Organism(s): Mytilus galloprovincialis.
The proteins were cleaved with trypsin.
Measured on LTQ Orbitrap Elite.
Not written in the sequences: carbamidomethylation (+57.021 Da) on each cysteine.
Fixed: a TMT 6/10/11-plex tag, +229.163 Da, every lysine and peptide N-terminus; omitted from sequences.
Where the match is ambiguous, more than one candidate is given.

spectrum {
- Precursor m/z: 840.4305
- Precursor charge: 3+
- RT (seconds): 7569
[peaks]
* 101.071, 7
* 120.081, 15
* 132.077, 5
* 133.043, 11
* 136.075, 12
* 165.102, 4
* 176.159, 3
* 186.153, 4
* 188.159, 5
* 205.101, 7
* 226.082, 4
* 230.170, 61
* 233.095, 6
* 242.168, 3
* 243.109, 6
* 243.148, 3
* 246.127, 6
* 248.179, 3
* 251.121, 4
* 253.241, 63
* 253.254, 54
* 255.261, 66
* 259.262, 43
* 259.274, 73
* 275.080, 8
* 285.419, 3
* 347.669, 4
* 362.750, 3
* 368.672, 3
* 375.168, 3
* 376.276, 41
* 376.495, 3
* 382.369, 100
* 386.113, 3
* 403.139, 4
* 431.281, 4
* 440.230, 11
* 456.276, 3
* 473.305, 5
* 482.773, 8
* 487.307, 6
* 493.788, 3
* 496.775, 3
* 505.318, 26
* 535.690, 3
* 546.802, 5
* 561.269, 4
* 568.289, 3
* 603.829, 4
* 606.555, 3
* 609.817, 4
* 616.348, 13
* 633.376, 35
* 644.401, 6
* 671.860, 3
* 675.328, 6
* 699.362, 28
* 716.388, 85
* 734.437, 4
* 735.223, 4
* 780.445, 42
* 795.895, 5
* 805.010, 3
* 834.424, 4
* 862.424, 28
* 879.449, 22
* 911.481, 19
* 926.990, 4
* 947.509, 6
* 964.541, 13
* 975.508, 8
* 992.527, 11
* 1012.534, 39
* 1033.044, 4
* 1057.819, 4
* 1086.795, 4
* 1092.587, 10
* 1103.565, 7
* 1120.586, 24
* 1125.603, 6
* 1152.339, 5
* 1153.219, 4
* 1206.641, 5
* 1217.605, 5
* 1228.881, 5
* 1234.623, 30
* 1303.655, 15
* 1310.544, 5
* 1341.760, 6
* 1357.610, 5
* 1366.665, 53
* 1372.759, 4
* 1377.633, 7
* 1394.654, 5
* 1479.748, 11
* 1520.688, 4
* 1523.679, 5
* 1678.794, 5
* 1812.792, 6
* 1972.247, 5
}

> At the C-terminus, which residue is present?
K = lysine.

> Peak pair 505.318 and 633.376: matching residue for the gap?
The spacing comes out at 128.058. That corresponds to glutamine (Q), residue mass 128.059.

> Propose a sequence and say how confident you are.
SRQDYIQNCITMFQEK (0.99)

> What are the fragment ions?
b4+: 716.388
intact tag: 230.170
a9+: 1366.665
y4+: 780.445
y1+: 376.276
y6+: 1012.534
y3+: 633.376
b8+: 1234.623
b4-NH3+: 699.362
b5-NH3+: 862.424
y2+: 505.318
b7+: 1120.586
b5+: 879.449
y5+: 911.481
Imm-F: 120.081
a6+: 964.541
y3-NH3+: 616.348
Imm-Y: 136.075
b6+: 992.527
Imm-C(cam): 133.043
b5++: 440.230
b6-NH3+: 975.508
b9-NH3+: 1377.633
Imm-Q: 101.071
b7-NH3+: 1103.565
y7+: 1125.603
y2-H2O+: 487.307
b11-H2O++: 795.895
b2+: 473.305
b8-NH3+: 1217.605
b9+: 1394.654
a8+: 1206.641
QNC internal: 403.139
precursor-H2O+++: 834.424
CIT internal: 375.168
b6++: 496.775
b2-NH3+: 456.276

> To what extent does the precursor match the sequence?
Calculation gives m/z 840.4311, hence an error of -0.7 ppm.